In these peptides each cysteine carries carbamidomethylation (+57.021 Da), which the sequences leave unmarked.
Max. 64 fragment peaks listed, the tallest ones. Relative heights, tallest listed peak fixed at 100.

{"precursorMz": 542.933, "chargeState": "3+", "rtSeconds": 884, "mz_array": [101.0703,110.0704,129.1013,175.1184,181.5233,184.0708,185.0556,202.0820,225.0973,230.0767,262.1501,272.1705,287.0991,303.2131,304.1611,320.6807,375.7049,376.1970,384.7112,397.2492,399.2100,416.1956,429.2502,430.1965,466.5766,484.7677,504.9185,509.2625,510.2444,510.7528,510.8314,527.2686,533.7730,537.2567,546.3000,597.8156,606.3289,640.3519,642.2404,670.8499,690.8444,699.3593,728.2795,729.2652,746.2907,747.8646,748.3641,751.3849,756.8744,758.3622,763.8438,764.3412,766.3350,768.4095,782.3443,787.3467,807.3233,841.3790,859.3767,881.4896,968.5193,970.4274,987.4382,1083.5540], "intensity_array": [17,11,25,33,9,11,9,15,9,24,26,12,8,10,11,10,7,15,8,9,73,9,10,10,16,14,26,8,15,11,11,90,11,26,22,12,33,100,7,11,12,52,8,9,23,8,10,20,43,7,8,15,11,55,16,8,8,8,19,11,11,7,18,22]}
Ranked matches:
- NDGEKDSLQLQHSR (prob. 0.99)
Modified residues: none
Chemical formula: C65H107N23O26
Source protein: Noc2p family protein (TGME49_260320, S8F1C8)
Residues: 786-799
Interpreted peaks: 175.12 [y1] | 262.15 [y2] | 399.21 [y3] | 527.27 [y4] | 640.35 [y5] | 320.68 [y5++] | 768.41 [y6] | 384.71 [y6++] | 881.49 [y7] | 968.52 [y8] | 484.77 [y8++] | 1083.55 [y9] | 606.33 [y10++] | 670.85 [y11++] | 699.36 [y12++] | 466.58 [y12+++] | 756.87 [y13++] | 504.92 [y13+++] | 230.08 [b2] | 287.10 [b3] | 746.29 [b7] | 859.38 [b8] | 430.20 [b8++] | 987.44 [b9] | 509.26 [y4-H2O] | 510.24 [y4-NH3] | 751.38 [y6-NH3] | 375.70 [y6-H2O++] | 376.20 [y6-NH3++] | 533.77 [y9-NH3++] | 597.82 [y10-NH3++] | 690.84 [y12-NH3++] | 747.86 [y13-H2O++] | 748.36 [y13-NH3++] | 642.24 [b6-NH3] | 728.28 [b7-H2O] | 729.27 [b7-NH3] | 841.38 [b8-H2O] | 202.08 [a2] | 537.26 [precursor-NH3+++] | 225.10 [int(HS)] | 101.07 [imm. Q] | 110.07 [imm. H]

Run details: The sample was sourced from Toxoplasma gondii ME49. Sample details: strain: ME49; extract: in-gel tryptic digest. For digestion, trypsin was used. Instrument = Orbitrap Eclipse.